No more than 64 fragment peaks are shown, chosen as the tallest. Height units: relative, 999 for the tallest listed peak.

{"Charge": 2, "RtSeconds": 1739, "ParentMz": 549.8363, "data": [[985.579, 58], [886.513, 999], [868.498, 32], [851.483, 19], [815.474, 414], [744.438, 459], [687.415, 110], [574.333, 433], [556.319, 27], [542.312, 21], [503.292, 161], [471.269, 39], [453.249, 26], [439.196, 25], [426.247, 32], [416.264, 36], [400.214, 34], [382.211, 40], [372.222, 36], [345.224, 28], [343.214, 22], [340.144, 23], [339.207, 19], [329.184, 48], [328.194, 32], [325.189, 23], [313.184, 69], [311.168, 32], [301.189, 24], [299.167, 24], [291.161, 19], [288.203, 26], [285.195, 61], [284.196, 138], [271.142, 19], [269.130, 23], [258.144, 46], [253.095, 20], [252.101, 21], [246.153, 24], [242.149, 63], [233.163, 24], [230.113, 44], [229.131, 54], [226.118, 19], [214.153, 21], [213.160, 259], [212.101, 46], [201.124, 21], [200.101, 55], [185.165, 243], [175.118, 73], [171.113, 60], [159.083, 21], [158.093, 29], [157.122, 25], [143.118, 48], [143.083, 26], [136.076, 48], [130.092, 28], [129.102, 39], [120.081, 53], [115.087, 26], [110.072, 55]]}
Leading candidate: LVAAGIASAVAR
Probability correct: 99%
Other possibilities: -
Molecular formula: C48H87N15O14; Monoisotopic mass: 1097.6557 Da; Precursor error: +2.1 ppm; Matched intensity: 81%; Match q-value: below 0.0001; Source protein: Mitochondrial adenyl nucleotide antiporter SLC25A24 (LOC100344835, A0A5F9DSK9); Location: 198-209; Protein's organism: Oryctolagus cuniculus; Residues whose order the peaks leave open: none
Fragment matches: y10 (886.513) | y8 (744.438) | y6 (574.333) | y9 (815.474) | b2 (213.160) | a2 (185.165) | y5 (503.292) | b3 (284.196) | y7 (687.415) | y1 (175.118) | internal AAGI (313.184) | internal VAA (242.149) | internal VA (171.113) | y11 (985.579) | internal AAG (200.101) | y2-NH3 (229.131) | internal GIAS (329.184) | internal VA-CO (143.118) | internal SAV (258.144) | internal ASA-H2O (212.101) | internal ASA (230.113) | y4 (416.264) | y3-NH3 (328.194) | y10-H2O (868.498) | y1-NH3 (158.093) | y3 (345.224) | y6-H2O (556.319) | internal AA (143.083) | internal AA-CO (115.087) | y2 (246.153)

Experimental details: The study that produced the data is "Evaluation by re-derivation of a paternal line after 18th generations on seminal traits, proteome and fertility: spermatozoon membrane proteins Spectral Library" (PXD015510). Taxon: Oryctolagus cuniculus cuniculus. Sample conditions: strain: paternal line R; material: spermatozoa. The proteins underwent trypsin digestion. The measurements were made on TripleTOF 5600.